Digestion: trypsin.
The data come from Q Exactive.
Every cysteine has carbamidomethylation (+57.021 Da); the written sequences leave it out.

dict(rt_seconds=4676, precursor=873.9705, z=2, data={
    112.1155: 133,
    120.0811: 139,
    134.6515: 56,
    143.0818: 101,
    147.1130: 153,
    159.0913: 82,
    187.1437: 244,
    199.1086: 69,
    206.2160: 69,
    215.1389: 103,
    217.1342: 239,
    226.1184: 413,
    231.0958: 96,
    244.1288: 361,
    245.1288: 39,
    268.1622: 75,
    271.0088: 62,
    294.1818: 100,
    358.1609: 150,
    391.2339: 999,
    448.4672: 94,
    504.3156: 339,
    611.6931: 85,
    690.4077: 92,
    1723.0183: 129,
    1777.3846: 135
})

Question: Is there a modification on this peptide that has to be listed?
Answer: No, none to report.

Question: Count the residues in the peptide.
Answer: 15 amino acid residues.

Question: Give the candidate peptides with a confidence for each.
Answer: AATLTELEDIWLPFK
Chance of being right: 0.99

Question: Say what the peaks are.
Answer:
  120.0811 imm(F)
  143.0818 b2
  147.1130 y1
  159.0913 imm(W)
  187.1437 internal TL-CO
  215.1389 internal TL
  217.1342 internal PF-CO
  226.1184 b3-H2O
  231.0958 internal TE
  244.1288 b3
  245.1288 internal PF
  294.1818 y2
  358.1609 internal LED
  391.2339 y3
  504.3156 y4

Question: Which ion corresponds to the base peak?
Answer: The peak at m/z 391.2339 comes from y3, that is, the last 3 residues (PFK), charge 1+.

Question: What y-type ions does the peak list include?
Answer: y1, y2, y3 and y4.

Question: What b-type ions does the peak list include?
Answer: b2 and b3.